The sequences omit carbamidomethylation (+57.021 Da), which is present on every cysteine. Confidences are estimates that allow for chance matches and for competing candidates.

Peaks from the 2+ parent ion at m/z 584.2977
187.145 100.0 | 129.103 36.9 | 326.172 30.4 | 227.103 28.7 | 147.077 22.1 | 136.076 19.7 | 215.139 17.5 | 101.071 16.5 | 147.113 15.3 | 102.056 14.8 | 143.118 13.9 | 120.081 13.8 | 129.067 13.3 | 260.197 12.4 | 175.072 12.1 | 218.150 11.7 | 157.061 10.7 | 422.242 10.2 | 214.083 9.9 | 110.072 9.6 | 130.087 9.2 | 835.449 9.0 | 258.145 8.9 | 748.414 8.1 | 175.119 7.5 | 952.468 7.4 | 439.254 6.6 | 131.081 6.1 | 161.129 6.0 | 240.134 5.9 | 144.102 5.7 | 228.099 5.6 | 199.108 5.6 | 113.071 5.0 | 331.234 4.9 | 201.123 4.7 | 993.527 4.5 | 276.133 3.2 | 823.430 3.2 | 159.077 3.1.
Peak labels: none made
Ranking: unidentified
Neutral mass: 1166.581 Da

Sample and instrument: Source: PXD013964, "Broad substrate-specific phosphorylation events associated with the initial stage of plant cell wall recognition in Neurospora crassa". This sample is of Neurospora crassa origin. Conditions of this sample: strain: FGSC 2489; genotype: wild type; medium: Vogel's salts, pre-grown on 2% sucrose; treatment: D-galacturonic acid + L-rhamnose; dose: 1 mM each; time: 2 minute. Proteins were digested with trypsin. Acquisition instrument: Q Exactive.